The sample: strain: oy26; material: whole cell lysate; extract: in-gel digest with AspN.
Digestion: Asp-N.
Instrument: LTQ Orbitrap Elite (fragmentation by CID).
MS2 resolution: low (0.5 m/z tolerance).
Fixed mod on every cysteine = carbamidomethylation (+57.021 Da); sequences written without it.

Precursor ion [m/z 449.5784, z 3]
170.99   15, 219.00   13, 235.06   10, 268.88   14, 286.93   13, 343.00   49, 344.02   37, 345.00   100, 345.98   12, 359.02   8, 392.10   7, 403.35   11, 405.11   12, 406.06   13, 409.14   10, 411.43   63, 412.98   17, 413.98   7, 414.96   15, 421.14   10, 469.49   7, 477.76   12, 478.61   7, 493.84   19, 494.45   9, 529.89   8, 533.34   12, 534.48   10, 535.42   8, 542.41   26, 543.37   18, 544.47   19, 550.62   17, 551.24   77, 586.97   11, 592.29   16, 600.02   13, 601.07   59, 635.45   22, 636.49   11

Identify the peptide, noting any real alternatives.
DMNKSNRKLLQ (0.99)

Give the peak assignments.
219.00  a2
411.43  y10^3
493.84  y8^2
544.47  b9^2
551.24  y9^2
601.07  b10^2

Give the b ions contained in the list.
b9 and b10.

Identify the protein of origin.
Tripeptidyl-peptidase 2 homolog (tpp2, Q9UT05), residues 141 to 151.

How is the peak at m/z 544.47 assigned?
m/z 544.47 is assigned as b9^2, that is, the first 9 residues (DMNKSNRKL), charge 2+.

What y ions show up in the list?
y8, y9 and y10.